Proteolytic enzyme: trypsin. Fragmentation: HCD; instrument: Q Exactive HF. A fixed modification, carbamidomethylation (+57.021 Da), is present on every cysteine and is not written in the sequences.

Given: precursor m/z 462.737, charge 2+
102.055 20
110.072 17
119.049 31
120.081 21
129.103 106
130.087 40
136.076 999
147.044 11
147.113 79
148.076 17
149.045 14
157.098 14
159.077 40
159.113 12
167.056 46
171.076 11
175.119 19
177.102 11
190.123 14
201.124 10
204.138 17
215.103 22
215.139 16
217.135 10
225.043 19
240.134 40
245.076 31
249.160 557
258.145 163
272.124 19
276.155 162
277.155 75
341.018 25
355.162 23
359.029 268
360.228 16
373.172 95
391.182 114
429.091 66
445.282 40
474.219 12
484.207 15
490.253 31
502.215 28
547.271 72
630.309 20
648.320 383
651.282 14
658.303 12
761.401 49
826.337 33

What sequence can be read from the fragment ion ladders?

Given a precursor m/z of 462.737 and a charge of 2+, the neutral mass equals 923.459 Da.

y ladder (C-terminus first), start = water + proton (19.018):
y1 147.113: +128.095 = K
y2 276.155: +129.042 = E
y3 391.182: +115.027 = D
y4 490.253: +99.071 = V
y5 547.271: +57.018 = G
y6 648.320: +101.049 = T
y7 761.401: +113.081 = L/I
Remainder from the last y ion to MH+: 163.07 = Y

The peptide assignment is YITGVDEK, for which the calculated mass is 923.460 Da. The masses do not tell L from I, so that choice is not read from the ladders.

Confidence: high, 99%
Peaks accounted for: 147.113 is y1, 276.155 is y2, 391.182 is y3, 490.253 is y4, 547.271 is y5, 648.320 is y6, 761.401 is y7, 277.155 is b2, 129.103 is y1-H2O, 130.087 is y1-NH3, 258.145 is y2-H2O, 373.172 is y3-H2O, 630.309 is y6-H2O, 249.160 is a2, 157.098 is internal-GV, 159.077 is internal-TG, 215.103 is internal-VD, 215.139 is internal-IT, 245.076 is internal-DE, 272.124 is internal-GVD, 102.055 is Imm-E, 136.076 is Imm-Y